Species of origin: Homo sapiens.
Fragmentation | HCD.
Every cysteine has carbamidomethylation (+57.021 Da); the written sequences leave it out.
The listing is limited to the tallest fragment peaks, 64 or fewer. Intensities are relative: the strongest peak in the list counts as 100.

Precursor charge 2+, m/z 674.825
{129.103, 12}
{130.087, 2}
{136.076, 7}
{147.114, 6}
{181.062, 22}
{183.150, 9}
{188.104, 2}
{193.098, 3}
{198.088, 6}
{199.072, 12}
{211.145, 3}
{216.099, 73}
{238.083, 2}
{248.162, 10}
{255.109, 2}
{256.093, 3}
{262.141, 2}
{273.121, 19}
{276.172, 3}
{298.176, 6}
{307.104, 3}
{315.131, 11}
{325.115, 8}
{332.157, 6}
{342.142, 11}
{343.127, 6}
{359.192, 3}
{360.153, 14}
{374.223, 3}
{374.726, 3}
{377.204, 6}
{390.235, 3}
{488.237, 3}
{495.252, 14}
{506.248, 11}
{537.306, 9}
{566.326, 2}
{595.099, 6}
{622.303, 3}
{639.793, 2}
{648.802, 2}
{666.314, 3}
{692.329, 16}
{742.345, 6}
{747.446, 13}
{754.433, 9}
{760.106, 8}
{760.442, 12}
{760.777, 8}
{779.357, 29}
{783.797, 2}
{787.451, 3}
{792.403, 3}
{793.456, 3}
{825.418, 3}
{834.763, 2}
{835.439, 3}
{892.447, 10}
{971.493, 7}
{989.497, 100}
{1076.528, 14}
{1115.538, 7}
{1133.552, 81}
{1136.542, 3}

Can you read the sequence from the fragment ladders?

The precursor ion at m/z 674.825 carries charge 2+, so its neutral mass is 1347.635 Da.

y series, C-terminal end first, starting from the mass of water plus a proton (19.018):
y1 147.114: +128.096 = K
y2 248.162: +101.048 = T
y3 377.204: +129.042 = E
y4 506.248: +129.044 = E
y5 692.329: +186.081 = W
y6 779.357: +87.028 = S
y7 892.447: +113.090 = L/I
y8 989.497: +97.050 = P
y9 1076.528: +87.031 = S
y10 1133.552: +57.024 = G
Intact peptide (MH+) less the final y ion: 215.09 = a gap that fits N + T, or Q + S (order open)

The b series goes from the N-terminus, and its starting value is a proton (1.007):
b2 216.099: +215.092 = a gap that fits N + T, or Q + S (order open)
b3 273.121: +57.022 = G
b4 360.153: +87.032 = S

From these steps alone: [215.092]GSPLSWEETK. I and L are not distinguished.

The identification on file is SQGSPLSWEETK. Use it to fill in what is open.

Gap 215.092 -> SQ (215.091)
Its calculated mass is 1347.631 Da, and the precursor gives 1347.635.

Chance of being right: 99%
Fragment annotation: y1-H2O 129.10 | y1-NH3 130.09 | y1 147.11 | internal PL-CO 183.15 | a2 188.10 | b2-H2O 198.09 | b2-NH3 199.07 | internal PL 211.15 | b2 216.10 | y2 248.16 | b3-H2O 255.11 | b3-NH3 256.09 | b3 273.12 | internal SPL 298.18 | a4 332.16 | b4-H2O 342.14 | b4-NH3 343.13 | y3-H2O 359.19 | b4 360.15 | y3 377.20 | y4-H2O 488.24 | y8 2+ 495.25 | y4 506.25 | y11-H2O 2+ 622.30 | precursor-NH3 2+ 666.31 | y5 692.33 | internal PLSWEE 742.35 | y6 779.36 | y7 892.45 | y8-H2O 971.49 | y8 989.50 | y9 1076.53 | y10-H2O 1115.54 | y10 1133.55